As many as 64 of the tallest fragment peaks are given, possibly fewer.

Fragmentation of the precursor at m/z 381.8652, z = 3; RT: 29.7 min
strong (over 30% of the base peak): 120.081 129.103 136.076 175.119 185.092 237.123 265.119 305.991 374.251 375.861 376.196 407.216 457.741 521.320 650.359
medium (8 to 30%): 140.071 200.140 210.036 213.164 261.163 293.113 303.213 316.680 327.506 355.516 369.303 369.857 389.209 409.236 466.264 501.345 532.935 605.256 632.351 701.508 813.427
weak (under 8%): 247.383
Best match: QTTYEFAKR - almost certain
Mods: none
Theoretical neutral mass: 1142.5720 Da
Share of listed intensity explained: 70%
Bonds covered: 7 of 8
Species: Homo sapiens
Peak assignments:
m/z 120.081: F immonium
m/z 136.076: Y immonium
m/z 175.119: y1
m/z 200.140: internal-AK
m/z 237.123: internal-TY-CO
m/z 261.163: y4++
m/z 265.119: internal-TY
m/z 293.113: internal-YE
m/z 303.213: y2
m/z 316.680: y5-H2O++
m/z 374.251: y3
m/z 375.861: parent-H2O+++
m/z 407.216: y6++
m/z 457.741: y7++
m/z 521.320: y4
m/z 605.256: b5-H2O
m/z 632.351: y5-H2O
m/z 650.359: y5
m/z 813.427: y6

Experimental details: The sample originates from Homo sapiens. Proteins were subjected to digestion with trypsin. The spectra were recorded with HCD fragmentation.